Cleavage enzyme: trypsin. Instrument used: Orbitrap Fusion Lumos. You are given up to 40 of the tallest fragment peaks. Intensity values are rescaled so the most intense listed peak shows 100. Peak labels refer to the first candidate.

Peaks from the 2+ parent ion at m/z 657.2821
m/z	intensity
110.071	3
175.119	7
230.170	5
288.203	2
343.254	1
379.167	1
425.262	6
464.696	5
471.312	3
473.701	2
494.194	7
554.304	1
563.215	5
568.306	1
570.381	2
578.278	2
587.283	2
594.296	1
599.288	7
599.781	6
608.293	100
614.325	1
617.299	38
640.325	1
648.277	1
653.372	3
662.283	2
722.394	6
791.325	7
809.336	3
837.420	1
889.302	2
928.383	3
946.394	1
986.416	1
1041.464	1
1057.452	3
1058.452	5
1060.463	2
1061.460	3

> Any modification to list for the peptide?
Yes, it is modified: a TMT 6/10/11-plex tag on the N-terminus, methylthio (MMTS) blocking on C1 and phosphorylation on S3.

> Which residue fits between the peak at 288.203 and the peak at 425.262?
The gap equals 137.059 and corresponds to histidine (H), which has a residue mass of 137.059.

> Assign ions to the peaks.
ion	m/z
y1 +R	175.119
y2 +L	288.203
y3 +H	425.262
y4 +E	554.304
y5 +V	653.372
b1 +[TMT6plex]-C[Methylthio]	379.167
b2 +D	494.194
b5 +S[Phospho]VE	889.302
y6-98	722.394
y7-98	837.420
b3-98	563.215
b4-98	662.283
b5-98	791.325
b6-98	928.383
b6-98^2	464.696
b7-98	1041.464
parent-98^2	608.293
parent-18^2	648.277
imm(H)	110.071
cleaved tag	230.170

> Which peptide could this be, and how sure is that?
[TMT6plex]-C[Methylthio]DS[Phospho]VEHLR
Assignment confidence: confident